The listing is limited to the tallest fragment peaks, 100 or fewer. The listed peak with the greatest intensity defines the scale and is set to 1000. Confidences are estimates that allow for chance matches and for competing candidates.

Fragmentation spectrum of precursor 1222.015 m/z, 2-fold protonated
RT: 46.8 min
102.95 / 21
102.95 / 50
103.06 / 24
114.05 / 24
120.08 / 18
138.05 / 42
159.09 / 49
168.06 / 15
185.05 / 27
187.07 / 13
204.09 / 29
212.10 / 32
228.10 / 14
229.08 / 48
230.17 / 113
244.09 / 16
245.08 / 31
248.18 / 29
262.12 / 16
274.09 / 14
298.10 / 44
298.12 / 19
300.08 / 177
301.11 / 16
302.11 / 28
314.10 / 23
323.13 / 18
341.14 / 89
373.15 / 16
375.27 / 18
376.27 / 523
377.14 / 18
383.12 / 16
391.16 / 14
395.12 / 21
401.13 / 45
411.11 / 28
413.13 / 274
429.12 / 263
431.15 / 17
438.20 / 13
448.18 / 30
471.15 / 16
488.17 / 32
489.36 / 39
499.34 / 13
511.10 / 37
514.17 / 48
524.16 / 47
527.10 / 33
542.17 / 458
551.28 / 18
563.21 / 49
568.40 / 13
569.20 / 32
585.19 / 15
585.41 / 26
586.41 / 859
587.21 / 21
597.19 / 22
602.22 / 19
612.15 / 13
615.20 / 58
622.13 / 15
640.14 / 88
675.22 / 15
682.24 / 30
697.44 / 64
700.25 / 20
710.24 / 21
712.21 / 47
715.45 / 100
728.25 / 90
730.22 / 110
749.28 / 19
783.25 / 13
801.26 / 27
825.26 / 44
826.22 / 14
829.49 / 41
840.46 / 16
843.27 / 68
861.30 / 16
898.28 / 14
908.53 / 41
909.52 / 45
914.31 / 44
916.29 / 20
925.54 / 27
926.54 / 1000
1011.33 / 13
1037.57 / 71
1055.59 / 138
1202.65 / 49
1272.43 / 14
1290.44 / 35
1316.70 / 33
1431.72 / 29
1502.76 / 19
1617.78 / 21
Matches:
- (+42.01)-ADS(+79.97)DEWDADNFEPNEPIK(+229.16) | very strong, 99%
Elemental formula: C100[13C]4H149N23[15N]O42P; Monoisotopic mass: 2442.0103 Da; Matched intensity: 74%; Bonds covered: 16 of 17; Source protein: Eukaryotic translation initiation factor 3 subunit J-B (eif3jb, Q803P1); Position in protein: 2-19; Precursor neutral mass: 2442.015 Da; Order taken from the database: S3-D4
Interpreted peaks:
- 114.05: b1
- 120.08: immonium F
- 159.09: immonium W
- 187.07: DA internal
- 212.10: PN internal
- 229.08: b2
- 230.17: whole tag
- 244.09: NE internal
- 245.08: DE internal
- 262.12: NF internal
- 298.10: b3-H3PO4
- 301.11: ADN internal
- 302.11: WD internal
- 323.13: EPN-H2O internal
- 341.14: EPN internal
- 373.15: WDA internal
- 376.27: y1
- 377.14: DNF internal
- 391.16: NFE internal
- 413.13: b4-H3PO4
- 431.15: DEW internal
- 438.20: PNEP internal
- 448.18: ADNF internal
- 488.17: WDAD internal
- 489.36: y2
- 511.10: b4
- 527.10: DS(+79.97)DE internal
- 542.17: b5-H3PO4
- 551.28: PNEPI internal
- 568.40: y3-H2O
- 586.41: y3
- 612.15: a5
- 622.13: b5-H2O
- 640.14: b5
- 697.44: y4-H2O
- 715.45: y4
- 728.25: b6-H3PO4
- 826.22: b6
- 829.49: y5
- 843.27: b7-H3PO4
- 908.53: y6-H2O
- 909.52: y6-NH3
- 914.31: b8-H3PO4
- 926.54: y6
- 1037.57: y7-H2O
- 1055.59: y7
- 1202.65: y8
- 1290.44: b11-H3PO4
- 1316.70: y9
- 1431.72: y10
- 1502.76: y11
- 1617.78: y12

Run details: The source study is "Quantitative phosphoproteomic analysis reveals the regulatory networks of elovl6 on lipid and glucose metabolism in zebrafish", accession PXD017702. Organism(s): Danio rerio. Experimental condition: material: liver; extract: IMAC phosphopeptide enrichment; tmt mix: wild type and elovl6 knockout livers. Proteolysis was carried out with trypsin. MS instrument: Q Exactive Plus | fragmentation: HCD.